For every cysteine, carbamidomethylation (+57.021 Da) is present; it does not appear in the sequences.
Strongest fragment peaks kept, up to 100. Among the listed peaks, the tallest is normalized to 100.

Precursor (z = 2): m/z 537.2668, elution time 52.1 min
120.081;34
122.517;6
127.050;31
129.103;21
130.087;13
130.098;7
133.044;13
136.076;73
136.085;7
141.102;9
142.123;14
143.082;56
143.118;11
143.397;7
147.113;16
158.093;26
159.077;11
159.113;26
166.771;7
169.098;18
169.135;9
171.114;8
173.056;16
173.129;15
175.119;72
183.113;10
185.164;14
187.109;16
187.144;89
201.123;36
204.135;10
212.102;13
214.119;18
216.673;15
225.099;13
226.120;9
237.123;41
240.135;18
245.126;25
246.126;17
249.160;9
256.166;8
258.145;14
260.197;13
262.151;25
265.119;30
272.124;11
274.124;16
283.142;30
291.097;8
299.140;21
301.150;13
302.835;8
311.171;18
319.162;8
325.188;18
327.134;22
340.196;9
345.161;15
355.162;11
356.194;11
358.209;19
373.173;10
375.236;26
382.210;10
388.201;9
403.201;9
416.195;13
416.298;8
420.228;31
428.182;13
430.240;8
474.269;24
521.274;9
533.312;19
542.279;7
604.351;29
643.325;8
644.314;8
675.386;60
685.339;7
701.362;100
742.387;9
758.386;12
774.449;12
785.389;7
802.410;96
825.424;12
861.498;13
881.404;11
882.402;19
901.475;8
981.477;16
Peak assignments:
175.119  y1
262.151  y2
375.236  y3
701.362  y5
802.410  y6
901.475  y7
173.056  b2
272.124  b3
373.173  b4
158.093  y1-NH3
245.126  y2-NH3
358.209  y3-NH3
521.274  y4-NH3
785.389  y6-NH3
355.162  b4-H2O
881.404  b8-H2O
428.182  int TYY
136.076  imm Y
Peptide: GDVTYYLSR, probability 0.99
Modifications: none
Molecular formula: C48H72N12O16
Monoisotopic mass: 1072.5189 Da
Mass error: +0.1 ppm
Bonds covered: 6 of 8
Protein: Uncharacterized protein (PMIP50, B1VJ90)
Observed mass: 1072.519 Da

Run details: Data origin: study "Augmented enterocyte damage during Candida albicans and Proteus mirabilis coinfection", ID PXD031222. Species listed for the study: Candida albicans and Proteus mirabilis HI4320. Sample conditions: strain: HI4320; medium: KBM cell culture medium; treatment: none (unconditioned medium); time: 5 h. The peptides result from digestion with trypsin. For these measurements the instrument was Q Exactive HF.